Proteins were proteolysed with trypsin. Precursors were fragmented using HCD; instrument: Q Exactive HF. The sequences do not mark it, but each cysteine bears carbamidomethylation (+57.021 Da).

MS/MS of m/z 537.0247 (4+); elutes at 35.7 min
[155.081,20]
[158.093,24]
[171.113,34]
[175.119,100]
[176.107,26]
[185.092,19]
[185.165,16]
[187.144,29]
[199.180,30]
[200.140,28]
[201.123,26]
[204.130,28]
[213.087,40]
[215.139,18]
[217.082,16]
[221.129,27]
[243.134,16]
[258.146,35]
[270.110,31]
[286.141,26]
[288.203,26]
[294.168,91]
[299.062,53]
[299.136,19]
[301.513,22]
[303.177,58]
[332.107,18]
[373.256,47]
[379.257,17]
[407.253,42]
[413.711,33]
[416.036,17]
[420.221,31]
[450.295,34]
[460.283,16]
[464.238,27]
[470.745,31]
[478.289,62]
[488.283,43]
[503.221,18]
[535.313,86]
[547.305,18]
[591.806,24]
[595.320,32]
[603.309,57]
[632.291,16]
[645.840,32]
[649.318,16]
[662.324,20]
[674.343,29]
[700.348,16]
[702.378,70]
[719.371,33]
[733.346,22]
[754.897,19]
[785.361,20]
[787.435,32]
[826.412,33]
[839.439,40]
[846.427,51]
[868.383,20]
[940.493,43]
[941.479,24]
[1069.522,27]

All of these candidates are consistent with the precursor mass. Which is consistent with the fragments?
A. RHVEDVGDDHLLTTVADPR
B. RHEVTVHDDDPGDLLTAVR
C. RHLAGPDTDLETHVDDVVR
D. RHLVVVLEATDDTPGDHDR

Answer C: RHLAGPDTDLETHVDDVVR. Compare the matched b and y ions: 3 for A, 2 for B, 17 for C and 4 for D.

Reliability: confident, 99%
Annotation: 155.081 -> GP internal | 158.093 -> y1-NH3 | 175.119 -> y1 | 185.092 -> PD-CO internal | 204.130 -> b3++ | 213.087 -> PD internal | 215.139 -> LE-CO internal | 217.082 -> DT internal | 243.134 -> LE internal | 270.110 -> GPD internal | 294.168 -> b2 | 332.107 -> DTD internal | 373.256 -> y3 | 379.257 -> a3 | 407.253 -> b3 | 420.221 -> y7++ | 450.295 -> a4 | 460.283 -> b4-H2O | 470.745 -> y8++ | 478.289 -> b4 | 488.283 -> y4 | 535.313 -> b5 | 591.806 -> y10++ | 603.309 -> y5 | 649.318 -> y11++ | 702.378 -> y6 | 839.439 -> y7 | 940.493 -> y8 | 1069.522 -> y9